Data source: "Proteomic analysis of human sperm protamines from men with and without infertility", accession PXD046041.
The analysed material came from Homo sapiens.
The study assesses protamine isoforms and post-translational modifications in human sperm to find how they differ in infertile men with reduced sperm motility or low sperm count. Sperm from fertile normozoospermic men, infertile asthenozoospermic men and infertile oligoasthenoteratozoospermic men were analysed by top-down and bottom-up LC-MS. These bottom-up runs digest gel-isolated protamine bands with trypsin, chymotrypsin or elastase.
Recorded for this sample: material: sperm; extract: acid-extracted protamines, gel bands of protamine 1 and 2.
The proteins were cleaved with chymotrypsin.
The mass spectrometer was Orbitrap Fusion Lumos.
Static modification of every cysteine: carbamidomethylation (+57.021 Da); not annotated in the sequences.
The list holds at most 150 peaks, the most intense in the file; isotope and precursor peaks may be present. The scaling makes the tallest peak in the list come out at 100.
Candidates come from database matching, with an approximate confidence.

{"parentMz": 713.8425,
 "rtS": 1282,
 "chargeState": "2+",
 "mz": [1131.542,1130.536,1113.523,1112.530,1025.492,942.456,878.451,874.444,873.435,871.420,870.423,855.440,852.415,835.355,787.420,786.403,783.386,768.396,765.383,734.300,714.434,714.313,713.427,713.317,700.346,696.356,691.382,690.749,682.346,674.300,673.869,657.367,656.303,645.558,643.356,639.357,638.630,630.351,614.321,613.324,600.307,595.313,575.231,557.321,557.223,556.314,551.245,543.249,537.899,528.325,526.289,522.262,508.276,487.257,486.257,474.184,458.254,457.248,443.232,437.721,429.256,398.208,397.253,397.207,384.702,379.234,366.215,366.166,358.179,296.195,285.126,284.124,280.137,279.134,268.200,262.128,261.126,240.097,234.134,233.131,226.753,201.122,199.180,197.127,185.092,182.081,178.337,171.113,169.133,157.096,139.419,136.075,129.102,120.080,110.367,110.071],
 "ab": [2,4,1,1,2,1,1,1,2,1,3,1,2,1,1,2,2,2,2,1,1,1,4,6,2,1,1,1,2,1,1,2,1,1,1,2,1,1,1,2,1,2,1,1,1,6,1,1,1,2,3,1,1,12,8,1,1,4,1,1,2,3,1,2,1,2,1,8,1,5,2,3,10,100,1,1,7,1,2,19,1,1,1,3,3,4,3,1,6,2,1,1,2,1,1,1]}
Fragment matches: [(136.075, "imm(Y)"), (157.096, "int(SP-CO)"), (182.081, "y1"), (185.092, "int(SP)"), (197.127, "b2-CH4SO"), (201.122, "int(VT)"), (233.131, "a2"), (234.134, "a2+i"), (261.126, "b2"), (262.128, "b2+i"), (279.134, "y2"), (280.137, "y2+i"), (296.195, "int(PVV)"), (358.179, "b3"), (366.166, "y3"), (457.248, "b4"), (458.254, "b4+i"), (526.289, "int(PVVTE)"), (556.314, "b5"), (557.321, "b5+i"), (639.357, "b6-H2O"), (657.367, "b6"), (768.396, "b7-H2O"), (786.403, "b7"), (873.435, "b8"), (874.444, "b8+i"), (942.456, "b9-H2O"), (1130.536, "b11-H2O"), (1131.542, "b11-H2O+i")]
Shortlist: {"M[Oxidation]LPVVTESSTSPY": "98%"}
PTMs: oxidation on M1
Molecular formula: C62H99N13O23S
Calculated mass: 1425.6697 Da
Share of listed intensity explained: 63%
Cleavages seen: 10 of 12
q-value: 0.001
Protein: Sperm equatorial segment protein 1 (SPESP1, Q6UW49)
Protein's organism: Homo sapiens
Observed mass: 1425.670 Da
Residues whose order the peaks leave open: M1-L2, S9-T10